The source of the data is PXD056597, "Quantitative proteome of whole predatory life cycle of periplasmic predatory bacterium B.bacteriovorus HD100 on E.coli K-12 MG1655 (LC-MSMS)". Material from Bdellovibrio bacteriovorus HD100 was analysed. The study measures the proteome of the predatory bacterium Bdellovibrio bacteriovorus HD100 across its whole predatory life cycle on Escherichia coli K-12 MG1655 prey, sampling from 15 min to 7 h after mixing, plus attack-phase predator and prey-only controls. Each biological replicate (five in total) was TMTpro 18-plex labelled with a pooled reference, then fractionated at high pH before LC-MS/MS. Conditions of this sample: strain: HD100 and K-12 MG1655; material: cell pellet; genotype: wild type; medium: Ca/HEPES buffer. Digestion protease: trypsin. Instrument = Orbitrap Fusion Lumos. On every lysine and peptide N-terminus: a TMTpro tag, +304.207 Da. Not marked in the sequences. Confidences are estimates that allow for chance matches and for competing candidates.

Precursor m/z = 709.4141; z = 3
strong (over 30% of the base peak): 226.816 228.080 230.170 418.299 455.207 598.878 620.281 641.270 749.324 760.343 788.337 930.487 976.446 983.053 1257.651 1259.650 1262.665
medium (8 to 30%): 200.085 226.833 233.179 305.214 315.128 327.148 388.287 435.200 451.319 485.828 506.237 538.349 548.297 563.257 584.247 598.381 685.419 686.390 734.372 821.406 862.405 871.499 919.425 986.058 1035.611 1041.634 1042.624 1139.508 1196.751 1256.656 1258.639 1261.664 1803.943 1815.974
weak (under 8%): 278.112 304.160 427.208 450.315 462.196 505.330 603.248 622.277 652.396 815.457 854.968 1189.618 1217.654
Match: LSFYDPEKSK (99%)
Modifications: only the fixed ones; Monoisotopic mass: 2125.2241 Da; Mass error: -1.7 ppm; Share of listed intensity explained: 22%; Protein match: PLD phosphodiesterase domain-containing protein (Bd1257, Q6MNJ6); Protein positions: 236-245; Measured neutral mass: 2125.220 Da; Order not shown by the fragments: P6-E7
Interpreted peaks:
y1+ 451.319
y2+ 538.349
y3++ 485.828
y5+ 1196.751
y5++ 598.878
y9++ 854.968
b1+ 418.299
b2+ 505.330
b3+ 652.396
b4+ 815.457
b5+ 930.487
cleaved tag 305.214